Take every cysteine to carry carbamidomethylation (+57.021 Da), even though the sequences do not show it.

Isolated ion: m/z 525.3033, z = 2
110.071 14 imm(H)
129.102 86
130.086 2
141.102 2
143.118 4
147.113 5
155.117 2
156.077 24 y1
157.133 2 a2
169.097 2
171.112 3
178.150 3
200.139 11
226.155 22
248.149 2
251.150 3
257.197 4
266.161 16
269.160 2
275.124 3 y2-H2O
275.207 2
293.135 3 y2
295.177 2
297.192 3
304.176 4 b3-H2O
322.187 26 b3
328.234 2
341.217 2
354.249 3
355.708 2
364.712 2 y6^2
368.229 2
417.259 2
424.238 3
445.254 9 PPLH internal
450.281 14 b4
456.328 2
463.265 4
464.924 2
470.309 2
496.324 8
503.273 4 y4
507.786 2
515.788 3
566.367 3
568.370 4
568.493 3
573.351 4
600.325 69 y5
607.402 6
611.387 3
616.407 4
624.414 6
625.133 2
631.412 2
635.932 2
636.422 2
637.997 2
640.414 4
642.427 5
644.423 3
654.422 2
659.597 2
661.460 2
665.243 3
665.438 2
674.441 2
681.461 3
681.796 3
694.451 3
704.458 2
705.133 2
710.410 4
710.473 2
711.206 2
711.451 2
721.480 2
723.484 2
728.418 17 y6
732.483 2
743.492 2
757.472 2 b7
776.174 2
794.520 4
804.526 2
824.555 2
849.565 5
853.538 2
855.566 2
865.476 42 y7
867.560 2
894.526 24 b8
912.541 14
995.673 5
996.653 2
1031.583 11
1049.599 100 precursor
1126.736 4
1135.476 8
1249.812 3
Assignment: ALHKPPLHH [firm]
PTMs: none
Molecular formula: C49H76N16O10
Calculated monoisotopic mass: 1048.5930 Da
Mass error: -0.9 ppm
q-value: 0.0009
Protein: Cleavage and polyadenylation specificity factor subunit 1 (CPSF1, Q10570)
Location: 683-691
Species: Homo sapiens
Precursor neutral mass: 1048.592 Da
Order taken from the database: A1-L2, P6-L7

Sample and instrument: In terms of species, the sample is from Homo sapiens. The workflow contained no protease digestion step. Spectrometer: Orbitrap Fusion Lumos.